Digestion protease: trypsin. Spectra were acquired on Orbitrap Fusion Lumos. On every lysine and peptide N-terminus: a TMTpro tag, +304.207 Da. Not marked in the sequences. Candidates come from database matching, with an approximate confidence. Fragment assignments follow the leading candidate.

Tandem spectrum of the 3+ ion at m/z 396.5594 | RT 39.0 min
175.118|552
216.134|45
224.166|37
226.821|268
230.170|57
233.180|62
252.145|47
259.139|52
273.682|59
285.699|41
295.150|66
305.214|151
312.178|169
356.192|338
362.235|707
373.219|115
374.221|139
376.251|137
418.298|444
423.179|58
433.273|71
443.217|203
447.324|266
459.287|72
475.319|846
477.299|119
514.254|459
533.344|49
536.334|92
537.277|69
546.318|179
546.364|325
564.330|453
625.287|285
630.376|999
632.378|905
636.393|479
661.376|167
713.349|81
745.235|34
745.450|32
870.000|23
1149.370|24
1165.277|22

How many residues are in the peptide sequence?
8 amino acid residues.

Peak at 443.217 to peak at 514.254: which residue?
The spacing of 71.037 matches alanine (A), whose residue mass is 71.037.

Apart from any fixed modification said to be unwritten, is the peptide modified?
No, nothing to report.

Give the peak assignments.
475.319 = b2 | 362.235 = b1 | 175.118 = y1 | 514.254 = y4 | 625.287 = y5-NH3 | 447.324 = a2 | 443.217 = y3 | 312.178 = y2 | 305.214 = tag ion | 713.349 = y6 | 295.150 = y2-NH3 | 745.450 = b5

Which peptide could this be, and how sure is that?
{"GIAQAMHR": 0.99}

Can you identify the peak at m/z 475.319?
The ion b2 gives the peak at m/z 475.319; it corresponds to the first 2 residues (GI), charge 1+.